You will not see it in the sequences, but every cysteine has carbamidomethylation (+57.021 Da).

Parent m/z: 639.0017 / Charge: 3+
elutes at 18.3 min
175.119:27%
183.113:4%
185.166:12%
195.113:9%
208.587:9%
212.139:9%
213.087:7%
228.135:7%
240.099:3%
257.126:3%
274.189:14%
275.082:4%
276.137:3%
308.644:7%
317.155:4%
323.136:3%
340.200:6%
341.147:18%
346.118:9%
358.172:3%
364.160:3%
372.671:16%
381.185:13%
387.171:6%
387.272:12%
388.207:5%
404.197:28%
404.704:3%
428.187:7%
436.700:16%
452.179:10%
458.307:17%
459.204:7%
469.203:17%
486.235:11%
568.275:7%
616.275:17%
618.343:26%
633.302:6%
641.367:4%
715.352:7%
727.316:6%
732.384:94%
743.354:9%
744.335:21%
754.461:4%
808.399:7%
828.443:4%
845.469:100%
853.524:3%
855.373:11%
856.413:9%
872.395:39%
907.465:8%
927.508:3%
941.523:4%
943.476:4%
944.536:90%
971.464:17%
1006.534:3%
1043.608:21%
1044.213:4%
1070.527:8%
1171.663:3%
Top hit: KM(+15.99)QPDQQVVINCAIVR
Certainty: very strong, 99%
Modifications: oxidation on M2 | Formula: C80H139N25O25S2 | Theoretical neutral mass: 1913.9815 Da | Precursor mass error: +0.9 ppm | Intensity explained: 86% | Bonds covered: 13 of 15 | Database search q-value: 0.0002 | Protein: Vasodilator-stimulated phosphoprotein (VASP, P50552) | Position in protein: 53-68 | Organism: Homo sapiens | Measured neutral mass: 1913.983 Da | Order not fixed by the main ion series: K1-M2, P4-D5
Peak labels: 175.119 is y1, 212.139 is b2-64, 213.087 is internal PD, 228.135 is internal QV, 257.126 is internal QQ, 274.189 is y2, 275.082 is internal NC, 276.137 is b2, 308.644 is b5^2, 340.200 is b3-64, 341.147 is internal QPD, 346.118 is internal NCA, 364.160 is b6-17^2, 372.671 is b6^2, 387.171 is b3-17, 387.272 is y3, 404.197 is b3, 428.187 is b7-17^2, 436.700 is b7^2, 458.307 is y4, 459.204 is internal INCA, 469.203 is internal QPDQ, 486.235 is b8^2, 568.275 is internal PDQQV, 616.275 is b5, 618.343 is y5, 715.352 is y6-17, 727.316 is b6-17, 732.384 is y6, 744.335 is b6, 808.399 is b7-64, 828.443 is y7-17, 845.469 is y7, 855.373 is b7-17, 872.395 is b7, 907.465 is b8-64, 927.508 is y8-17, 944.536 is y8, 971.464 is b8, 1006.534 is b9-64, 1043.608 is y9, 1070.527 is b9, 1171.663 is y10

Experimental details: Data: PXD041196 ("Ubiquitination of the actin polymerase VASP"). The sample was obtained from Homo sapiens. Recorded for this sample: strain: HEK293; material: immunoprecipitated Myc-VASP gel band; genotype: overexpression of Myc-tagged human VASP; treatment: MG-132; dose: 10 µM; time: 1 h; extract: Myc immunoprecipitation. The protease used was trypsin. Spectra were acquired by HCD fragmentation; the instrument was Q Exactive HF.